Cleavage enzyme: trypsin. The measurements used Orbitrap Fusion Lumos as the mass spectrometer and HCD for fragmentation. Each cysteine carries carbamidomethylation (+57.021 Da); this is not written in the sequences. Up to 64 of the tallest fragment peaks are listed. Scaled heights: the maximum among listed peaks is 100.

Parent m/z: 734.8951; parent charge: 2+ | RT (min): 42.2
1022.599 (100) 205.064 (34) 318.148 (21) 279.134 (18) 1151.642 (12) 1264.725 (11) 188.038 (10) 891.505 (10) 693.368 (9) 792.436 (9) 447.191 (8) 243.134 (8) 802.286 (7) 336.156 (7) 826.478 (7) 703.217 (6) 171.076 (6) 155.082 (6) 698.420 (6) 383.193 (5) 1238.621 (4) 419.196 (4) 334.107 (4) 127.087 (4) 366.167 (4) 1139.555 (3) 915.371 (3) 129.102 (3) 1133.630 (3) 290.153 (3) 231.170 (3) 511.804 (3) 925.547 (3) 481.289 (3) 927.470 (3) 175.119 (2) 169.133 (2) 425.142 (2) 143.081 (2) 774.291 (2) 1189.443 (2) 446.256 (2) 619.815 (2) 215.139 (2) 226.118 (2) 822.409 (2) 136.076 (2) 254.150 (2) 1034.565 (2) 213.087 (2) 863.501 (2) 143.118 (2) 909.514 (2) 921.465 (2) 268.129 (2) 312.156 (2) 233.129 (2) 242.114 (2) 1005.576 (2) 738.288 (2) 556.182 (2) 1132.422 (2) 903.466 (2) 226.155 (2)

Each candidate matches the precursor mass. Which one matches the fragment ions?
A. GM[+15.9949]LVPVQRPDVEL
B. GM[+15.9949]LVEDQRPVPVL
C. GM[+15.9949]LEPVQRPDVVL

C: GM[+15.9949]LEPVQRPDVVL. For the b and y ions, the match counts are 4 for A, 7 for B and 15 for C.

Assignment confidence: firm, 99%
Interpreted peaks:
231.17 → y2
698.42 → y6
826.48 → y7
925.55 → y8
1022.60 → y9
511.80 → y9 2+
1151.64 → y10
1264.73 → y11
205.06 → b2
318.15 → b3
447.19 → b4
927.47 → b8
1139.56 → b10
1238.62 → b11
619.82 → b11 2+
1005.58 → y9-NH3
1133.63 → y10-H2O
254.15 → b3-CH4SO
383.19 → b4-CH4SO
290.15 → a3
419.20 → a4
213.09 → int(PD)
215.14 → int(LE-CO)
243.13 → int(LE)
312.16 → int(PDV)
481.29 → int(PVQR)
693.37 → int(PVQRPD)